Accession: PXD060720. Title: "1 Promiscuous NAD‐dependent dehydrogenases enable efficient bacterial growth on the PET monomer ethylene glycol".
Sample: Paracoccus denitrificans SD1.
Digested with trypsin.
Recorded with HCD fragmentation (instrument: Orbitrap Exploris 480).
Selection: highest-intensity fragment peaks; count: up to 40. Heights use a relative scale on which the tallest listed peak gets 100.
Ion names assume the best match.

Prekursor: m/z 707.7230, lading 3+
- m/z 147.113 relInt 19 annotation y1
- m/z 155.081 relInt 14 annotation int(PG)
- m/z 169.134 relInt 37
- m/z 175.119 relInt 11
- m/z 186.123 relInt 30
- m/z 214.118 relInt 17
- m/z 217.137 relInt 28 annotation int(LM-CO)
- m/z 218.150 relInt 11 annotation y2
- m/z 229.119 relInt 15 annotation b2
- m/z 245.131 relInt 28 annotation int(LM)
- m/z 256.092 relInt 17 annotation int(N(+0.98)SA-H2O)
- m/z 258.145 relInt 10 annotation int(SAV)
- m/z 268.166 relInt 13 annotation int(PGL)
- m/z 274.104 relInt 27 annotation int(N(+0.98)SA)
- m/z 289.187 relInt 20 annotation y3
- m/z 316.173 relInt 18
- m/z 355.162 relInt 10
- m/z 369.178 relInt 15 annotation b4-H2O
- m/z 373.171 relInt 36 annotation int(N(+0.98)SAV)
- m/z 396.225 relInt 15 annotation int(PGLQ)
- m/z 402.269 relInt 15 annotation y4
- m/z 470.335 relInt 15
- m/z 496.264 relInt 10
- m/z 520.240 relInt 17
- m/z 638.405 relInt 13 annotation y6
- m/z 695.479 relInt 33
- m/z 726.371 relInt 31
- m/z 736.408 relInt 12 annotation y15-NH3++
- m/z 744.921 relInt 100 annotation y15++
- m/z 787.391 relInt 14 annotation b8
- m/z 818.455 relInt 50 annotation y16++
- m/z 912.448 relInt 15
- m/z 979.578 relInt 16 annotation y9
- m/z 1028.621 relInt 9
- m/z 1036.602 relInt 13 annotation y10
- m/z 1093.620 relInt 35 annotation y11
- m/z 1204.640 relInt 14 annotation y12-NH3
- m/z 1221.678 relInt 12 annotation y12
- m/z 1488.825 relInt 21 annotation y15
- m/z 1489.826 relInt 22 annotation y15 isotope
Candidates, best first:
* IN(+0.98)SAVFPGLQGGPLMHVIAAK (very high)
PTMs: deamidation on N2; Elemental formula: C97H157N25O26S; Precursor mass error: +0.9 ppm; Backbone bonds with an ion: 13 of 20; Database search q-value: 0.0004; Protein: Serine hydroxymethyltransferase (glyA, A1B0I7); Taxon: Paracoccus denitrificans; Observed mass: 2120.147 Da; Order not fixed by the main ion series: I1-N2, S3-V5, P7-G8, P13-M15, H16-V17